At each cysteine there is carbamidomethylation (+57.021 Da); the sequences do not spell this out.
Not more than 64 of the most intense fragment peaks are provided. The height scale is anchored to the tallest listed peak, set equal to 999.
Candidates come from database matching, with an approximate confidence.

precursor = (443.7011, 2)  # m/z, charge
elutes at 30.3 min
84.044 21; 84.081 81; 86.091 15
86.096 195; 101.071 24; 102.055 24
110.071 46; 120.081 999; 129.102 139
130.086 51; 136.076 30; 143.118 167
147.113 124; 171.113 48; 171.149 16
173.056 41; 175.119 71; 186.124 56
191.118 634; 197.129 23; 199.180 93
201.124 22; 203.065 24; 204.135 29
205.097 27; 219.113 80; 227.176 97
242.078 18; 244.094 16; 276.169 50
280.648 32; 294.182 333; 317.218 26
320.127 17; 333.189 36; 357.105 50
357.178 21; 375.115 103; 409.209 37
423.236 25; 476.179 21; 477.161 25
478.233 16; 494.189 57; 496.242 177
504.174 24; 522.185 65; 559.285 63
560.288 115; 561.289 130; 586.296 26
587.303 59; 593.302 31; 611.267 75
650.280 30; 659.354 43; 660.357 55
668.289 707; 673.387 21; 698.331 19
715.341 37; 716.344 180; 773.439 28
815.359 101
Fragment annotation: imm(K-NH3) (84.081), imm(F) (120.081), y1-H2O (129.102), y1-NH3 (130.086), y1 (147.113), int(GD) (173.056), a2 (191.118), int(DS) (203.065), int(FG) (205.097), b2 (219.113), y2-H2O (276.169), y2 (294.182), int(FGD) (320.127), int(GDSD) (375.115), y3 (409.209), y4-H2O (478.233), y4 (496.242), y5 (611.267), y6-H2O (650.280), y6 (668.289), y7 (815.359)
First choice: AFGDSDFK (almost certain, 99%)
Modifications: none; Formula: C40H55N9O14; Theoretical neutral mass: 885.3868 Da; Matched intensity: 64%; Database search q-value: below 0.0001; Protein match: protein-serine/threonine phosphatase (TGME49_270320, A0A125YZH2); Protein positions: 398-405; Species: Toxoplasma gondii; Observed mass: 885.388 Da

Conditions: The sample derives from Toxoplasma gondii ME49. The sample: strain: ME49; extract: in-gel tryptic digest. Digestion enzyme: trypsin. What were the spectra measured on? Orbitrap Eclipse.